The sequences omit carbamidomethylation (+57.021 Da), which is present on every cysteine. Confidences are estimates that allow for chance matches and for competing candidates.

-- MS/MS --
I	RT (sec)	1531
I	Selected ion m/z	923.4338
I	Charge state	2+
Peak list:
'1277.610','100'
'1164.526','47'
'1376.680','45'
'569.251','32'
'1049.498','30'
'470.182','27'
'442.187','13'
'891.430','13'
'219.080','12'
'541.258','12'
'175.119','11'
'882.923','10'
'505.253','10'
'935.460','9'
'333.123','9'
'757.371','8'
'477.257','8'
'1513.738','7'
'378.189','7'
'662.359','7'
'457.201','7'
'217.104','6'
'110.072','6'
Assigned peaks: 175.119 [y1]; 662.359 [y5]; 935.460 [y8]; 1049.498 [y9]; 1164.526 [y10]; 1277.610 [y11]; 1376.680 [y12]; 1513.738 [y13]; 757.371 [y13++]; 219.080 [b2]; 333.123 [b3]; 470.182 [b4]; 569.251 [b5]; 505.253 [b5-CH4SO]; 442.187 [a4]; 541.258 [a5]; 891.430 [precursor-CH4SO++]; 110.072 [imm(H)]
Interpretation: M[Oxidation]ANHVLDNSGEWSLTR
Match confidence: confident, 99%
Close rivals: none
Modified residues: oxidation on M1 | Mass error: +3.0 ppm | Bonds covered: 9 of 15 | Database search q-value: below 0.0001 | Order taken from the database: M1-A2, S9-E11, W12-T15

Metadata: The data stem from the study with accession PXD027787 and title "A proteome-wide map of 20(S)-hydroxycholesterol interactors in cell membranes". Sample organism: Mus musculus. Sample conditions: strain: NIH3T3; material: cell lysate; extract: biotinylated 20(S)-hydroxycholesterol probe pulldown. Cleavage enzyme: trypsin. Dissociation method: HCD.